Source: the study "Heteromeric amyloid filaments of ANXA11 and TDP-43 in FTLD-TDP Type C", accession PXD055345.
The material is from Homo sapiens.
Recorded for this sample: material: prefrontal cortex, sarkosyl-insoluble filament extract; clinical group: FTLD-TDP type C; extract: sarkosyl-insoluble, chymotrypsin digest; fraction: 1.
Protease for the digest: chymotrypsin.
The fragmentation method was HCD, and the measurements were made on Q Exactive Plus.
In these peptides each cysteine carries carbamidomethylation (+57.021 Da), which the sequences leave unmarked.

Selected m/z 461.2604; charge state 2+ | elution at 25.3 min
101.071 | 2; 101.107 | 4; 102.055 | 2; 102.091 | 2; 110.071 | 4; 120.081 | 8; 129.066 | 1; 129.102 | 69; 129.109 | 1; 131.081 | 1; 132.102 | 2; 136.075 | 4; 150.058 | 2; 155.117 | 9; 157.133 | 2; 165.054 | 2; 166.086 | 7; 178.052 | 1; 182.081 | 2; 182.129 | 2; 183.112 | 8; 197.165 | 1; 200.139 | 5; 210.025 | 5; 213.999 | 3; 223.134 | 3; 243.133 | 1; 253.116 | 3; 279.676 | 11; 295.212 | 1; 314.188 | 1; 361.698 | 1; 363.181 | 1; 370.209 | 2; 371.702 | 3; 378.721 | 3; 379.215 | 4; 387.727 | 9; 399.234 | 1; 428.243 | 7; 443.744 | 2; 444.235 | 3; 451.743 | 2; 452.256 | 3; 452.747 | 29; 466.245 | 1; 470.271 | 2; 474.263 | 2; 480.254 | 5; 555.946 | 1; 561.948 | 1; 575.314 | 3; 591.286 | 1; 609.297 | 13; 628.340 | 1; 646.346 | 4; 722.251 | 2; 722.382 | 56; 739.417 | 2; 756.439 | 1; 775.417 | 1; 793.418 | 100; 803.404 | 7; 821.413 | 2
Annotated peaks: [(166.086, "y1"), (253.116, "y2"), (480.254, "y4"), (609.297, "y5"), (722.382, "y6"), (361.698, "y6 2+"), (793.418, "y7"), (200.139, "b2"), (756.439, "b7"), (378.721, "b7 2+"), (591.286, "y5-H2O"), (182.129, "b2-H2O"), (183.112, "b2-NH3"), (295.212, "b3-H2O"), (370.209, "b7-NH3 2+"), (101.107, "a1"), (452.256, "parent-H2O 2+"), (452.747, "parent-NH3 2+"), (243.133, "internal LE"), (399.234, "internal LER"), (470.271, "internal ALER"), (102.055, "imm(E)"), (120.081, "imm(F)")]
Peptide: KALERASF (high)
Chemical formula: C41H68N12O12 | Precursor mass error: -1.9 ppm | Intensity explained: 58% | Bond coverage: 6 of 7 | Protein match: Thiol S-methyltransferase TMT1A (TMT1A, Q9H8H3) | Protein positions: 210-217 | Organism: Homo sapiens | Neutral mass: 920.506 Da